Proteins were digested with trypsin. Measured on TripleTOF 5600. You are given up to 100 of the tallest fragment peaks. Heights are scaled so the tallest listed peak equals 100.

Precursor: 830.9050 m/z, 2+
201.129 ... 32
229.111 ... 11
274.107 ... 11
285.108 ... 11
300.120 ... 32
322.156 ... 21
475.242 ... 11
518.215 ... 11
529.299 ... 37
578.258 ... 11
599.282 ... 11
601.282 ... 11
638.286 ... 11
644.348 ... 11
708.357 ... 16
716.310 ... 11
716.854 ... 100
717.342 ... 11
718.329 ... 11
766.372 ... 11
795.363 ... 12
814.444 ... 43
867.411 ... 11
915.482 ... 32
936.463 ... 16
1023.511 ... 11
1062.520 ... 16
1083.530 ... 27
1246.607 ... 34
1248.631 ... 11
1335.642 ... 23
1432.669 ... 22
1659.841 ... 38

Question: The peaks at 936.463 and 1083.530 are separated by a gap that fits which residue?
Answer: Measured gap 147.067 versus residue mass 147.068: a match to phenylalanine (F).

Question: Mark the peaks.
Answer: 475.24 is y4; 766.37 is y6 +QY; 936.46 is y8 +GL; 1083.53 is y9 +F; 1246.61 is y10 +Y; 1432.67 is y11 +W; 716.85 is y11^2; 578.26 is b4; 1023.51 is b8

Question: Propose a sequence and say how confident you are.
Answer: EVWYFGLQYVDNK (confidence 0.99)

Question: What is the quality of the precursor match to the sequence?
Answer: The mass error is +1.3 ppm, as the calculated m/z is 830.9039.

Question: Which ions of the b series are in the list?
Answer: b4 and b8.

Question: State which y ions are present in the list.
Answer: y4, y6, y8, y9, y10 and y11.

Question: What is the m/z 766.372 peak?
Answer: The ion at m/z 766.372 is y6, corresponding to the last 6 residues (QYVDNK), charge 1+.